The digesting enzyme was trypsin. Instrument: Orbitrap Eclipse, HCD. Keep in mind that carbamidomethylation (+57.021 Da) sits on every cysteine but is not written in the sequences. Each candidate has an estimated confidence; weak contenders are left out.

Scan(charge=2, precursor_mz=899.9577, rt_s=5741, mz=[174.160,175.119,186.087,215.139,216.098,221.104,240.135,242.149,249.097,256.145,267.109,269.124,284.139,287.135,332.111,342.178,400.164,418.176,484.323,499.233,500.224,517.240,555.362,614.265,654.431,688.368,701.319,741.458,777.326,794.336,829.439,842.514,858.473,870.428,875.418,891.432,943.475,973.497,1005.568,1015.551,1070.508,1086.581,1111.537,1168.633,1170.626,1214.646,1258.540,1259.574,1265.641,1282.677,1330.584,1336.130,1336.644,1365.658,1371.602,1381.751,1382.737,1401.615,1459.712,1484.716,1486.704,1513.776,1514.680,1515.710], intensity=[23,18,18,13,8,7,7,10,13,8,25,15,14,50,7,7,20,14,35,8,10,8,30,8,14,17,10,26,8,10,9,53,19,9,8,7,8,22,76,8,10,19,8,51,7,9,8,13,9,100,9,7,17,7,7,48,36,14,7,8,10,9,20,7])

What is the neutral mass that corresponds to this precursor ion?
1797.901 Da = 2 × (m/z − 1.00728).

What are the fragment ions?
- y1 +R, 175.119
- y4 +PVL, 484.323
- y5 +A, 555.362
- y6 +V, 654.431
- y7 +S, 741.458
- y8 +T, 842.514
- y9 +Y, 1005.568
- y10 +Y, 1168.633
- y11 +N, 1282.677
- y12 +V, 1381.751
- b2 +AN, 186.087
- b3 +T, 287.135
- b4 +M, 418.176
- b5 +V, 517.240
- y11-NH3, 1265.641
- b3-H2O, 269.124
- b4-H2O, 400.164
- b5-H2O, 499.233
- b5-NH3, 500.224
- b6-NH3, 614.265
- b7-NH3, 777.326
- internal NT, 216.098

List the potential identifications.
ANTMVNYYTSVAPVLR [near certain]